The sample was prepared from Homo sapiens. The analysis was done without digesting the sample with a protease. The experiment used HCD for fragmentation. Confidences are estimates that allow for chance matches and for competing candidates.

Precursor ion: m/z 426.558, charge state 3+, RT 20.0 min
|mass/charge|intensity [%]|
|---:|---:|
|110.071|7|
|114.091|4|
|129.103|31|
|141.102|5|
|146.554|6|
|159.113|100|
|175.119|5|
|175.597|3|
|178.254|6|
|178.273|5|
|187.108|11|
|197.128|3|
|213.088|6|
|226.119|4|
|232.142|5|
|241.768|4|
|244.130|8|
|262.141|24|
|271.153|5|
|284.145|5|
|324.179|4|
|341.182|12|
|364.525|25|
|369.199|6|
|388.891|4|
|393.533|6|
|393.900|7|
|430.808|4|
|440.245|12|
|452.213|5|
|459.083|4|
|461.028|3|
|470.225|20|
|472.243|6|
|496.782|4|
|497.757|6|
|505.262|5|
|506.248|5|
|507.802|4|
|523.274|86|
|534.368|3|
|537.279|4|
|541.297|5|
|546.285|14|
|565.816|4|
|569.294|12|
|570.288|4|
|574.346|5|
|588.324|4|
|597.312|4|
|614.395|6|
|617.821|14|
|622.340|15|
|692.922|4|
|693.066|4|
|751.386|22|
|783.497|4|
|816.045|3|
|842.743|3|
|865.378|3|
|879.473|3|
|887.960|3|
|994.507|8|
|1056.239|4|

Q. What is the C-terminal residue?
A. Arginine, i.e. R.

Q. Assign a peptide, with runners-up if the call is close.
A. SVPDKEVPGHGR
Confidence in the match: 99%

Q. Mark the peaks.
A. y1+ at 175.119; y2+ at 232.142; y3+ at 369.199; y5+ at 523.274; y5++ at 262.141; y6+ at 622.340; y7+ at 751.386; y8+ at 879.473; y8++ at 440.245; y9+ at 994.507; y9++ at 497.757; y10++ at 546.285; y10+++ at 364.525; b2+ at 187.108; y5-NH3+ at 506.248; y10-H2O++ at 537.279; a2+ at 159.113; internal-VP at 197.128; internal-PD at 213.088; internal-DK at 244.130; internal-PDK at 341.182; internal-PDKE at 470.225; internal-DKEV at 472.243; internal-PDKEV at 569.294; imm(H) at 110.071